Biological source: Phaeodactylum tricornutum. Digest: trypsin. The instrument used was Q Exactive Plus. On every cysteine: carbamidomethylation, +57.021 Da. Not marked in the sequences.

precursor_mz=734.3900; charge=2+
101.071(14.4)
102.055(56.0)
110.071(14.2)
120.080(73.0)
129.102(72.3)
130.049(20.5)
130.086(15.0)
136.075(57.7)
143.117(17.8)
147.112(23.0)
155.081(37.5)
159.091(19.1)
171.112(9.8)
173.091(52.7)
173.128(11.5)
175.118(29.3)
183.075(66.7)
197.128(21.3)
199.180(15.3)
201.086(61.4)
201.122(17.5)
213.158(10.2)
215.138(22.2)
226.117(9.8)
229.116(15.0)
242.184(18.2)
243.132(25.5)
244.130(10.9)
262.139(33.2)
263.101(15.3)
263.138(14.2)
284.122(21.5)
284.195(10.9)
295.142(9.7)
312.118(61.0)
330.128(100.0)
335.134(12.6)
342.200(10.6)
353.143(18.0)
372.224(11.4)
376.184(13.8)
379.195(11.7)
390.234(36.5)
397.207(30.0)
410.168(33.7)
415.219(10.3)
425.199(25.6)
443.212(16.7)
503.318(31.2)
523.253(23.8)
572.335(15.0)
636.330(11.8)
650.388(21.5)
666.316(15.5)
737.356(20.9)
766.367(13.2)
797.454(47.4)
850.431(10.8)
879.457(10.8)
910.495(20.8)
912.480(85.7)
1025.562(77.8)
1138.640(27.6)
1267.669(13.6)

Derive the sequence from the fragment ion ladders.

The neutral mass is 1466.765 Da for the 2+ precursor at m/z 734.3900.

Starting from water plus a proton (19.018), the y series reads from the C-terminus:
y1 147.112: +128.094 = K
y2 262.139: +115.027 = D
y3 390.234: +128.095 = K
y4 503.318: +113.084 = L/I
y5 650.388: +147.070 = F
y6 797.454: +147.066 = F
y7 912.480: +115.026 = D
y8 1025.562: +113.082 = L/I
y9 1138.640: +113.078 = L/I
How far from the last y ion to MH+? 329.13 = a gap, not read here

The b ladder begins at 1.007 (a proton) and is read from the N-terminus:
b2 201.086: +200.079 = a gap that may be A + E (this step gives no order)
b3 330.128: +129.042 = E
b4 443.212: +113.084 = L/I

That gives (200.079 Da)ELLDFFLKDK; these steps do not settle the rest. Read L as L or I.

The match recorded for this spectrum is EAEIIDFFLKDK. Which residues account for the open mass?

200.079: EA, 200.080 by calculation
The whole peptide comes to 1466.766 Da, against 1466.765 measured.

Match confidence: almost certain
Peak assignments: {"147.112": "y1", "262.139": "y2", "390.234": "y3", "503.318": "y4", "650.388": "y5", "797.454": "y6", "912.480": "y7", "1025.562": "y8", "1138.640": "y9", "201.086": "b2", "330.128": "b3", "443.212": "b4", "129.102": "y1-H2O", "130.086": "y1-NH3", "244.130": "y2-H2O", "372.224": "y3-H2O", "183.075": "b2-H2O", "312.118": "b3-H2O", "425.199": "b4-H2O", "102.055": "a1", "173.091": "a2", "415.219": "a4", "201.122": "ID-CO internal", "215.138": "EI-CO internal", "229.116": "ID internal", "242.184": "LK internal", "243.132": "EI internal", "263.101": "DF internal", "295.142": "FF internal", "342.200": "IID internal", "376.184": "IDF internal", "410.168": "DFF internal", "523.253": "IDFF internal", "120.080": "immonium F"}